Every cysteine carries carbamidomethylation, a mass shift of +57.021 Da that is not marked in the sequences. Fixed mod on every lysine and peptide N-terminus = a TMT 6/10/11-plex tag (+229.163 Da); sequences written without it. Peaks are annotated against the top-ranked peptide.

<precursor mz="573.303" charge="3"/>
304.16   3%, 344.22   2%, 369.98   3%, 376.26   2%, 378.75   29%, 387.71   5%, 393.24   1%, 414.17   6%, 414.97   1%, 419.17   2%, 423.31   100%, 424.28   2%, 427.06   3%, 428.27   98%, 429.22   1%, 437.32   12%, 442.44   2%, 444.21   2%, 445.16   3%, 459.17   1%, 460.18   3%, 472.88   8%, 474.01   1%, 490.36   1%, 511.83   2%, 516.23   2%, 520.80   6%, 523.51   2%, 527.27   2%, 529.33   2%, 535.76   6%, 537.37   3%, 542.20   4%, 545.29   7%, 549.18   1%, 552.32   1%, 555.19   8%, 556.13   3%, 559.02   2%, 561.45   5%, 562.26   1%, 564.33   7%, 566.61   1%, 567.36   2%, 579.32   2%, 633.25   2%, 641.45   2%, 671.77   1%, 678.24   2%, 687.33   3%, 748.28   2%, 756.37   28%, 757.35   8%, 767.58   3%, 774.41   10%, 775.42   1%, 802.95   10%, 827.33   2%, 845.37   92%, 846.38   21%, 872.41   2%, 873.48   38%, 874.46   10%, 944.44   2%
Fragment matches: y2 +ER = 304.16, y3 +D = 419.17, y7 = 845.37, y7^2+ = 423.31, y8^2+ +V = 472.88, b2 +MV = 460.18, b4 +NL = 687.33, b5 +S = 774.41, b6 +V = 873.48, b6^2+ = 437.32, b5-H2O = 756.37, b6-H2O^2+ = 428.27, b5 iso1 = 775.42, y7 iso1 = 846.38, b6 iso1 = 874.46
Peptide call: MVNLSVPDTIDER
Confidence in the match: confident, 99%
Modified residues: only the fixed ones | Elemental formula: C70[13C]4H125N18[15N]O25S | Intensity explained: 71% | Neutral mass: 1716.887 Da | Order not shown by the fragments: M1-V2, N3-L4, P7-I10, E12-R13

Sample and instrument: Sample: Rattus norvegicus. Sample details: strain: Han Wistar (RjHan:WI); time: 12 weeks on diet; diet: CDAA and CSAA animals mixed in one TMT plex. Protein cleavage by trypsin. Tandem mass spectra were obtained on Orbitrap Fusion Lumos by means of CID fragmentation. Fragment tolerance: 0.5 m/z.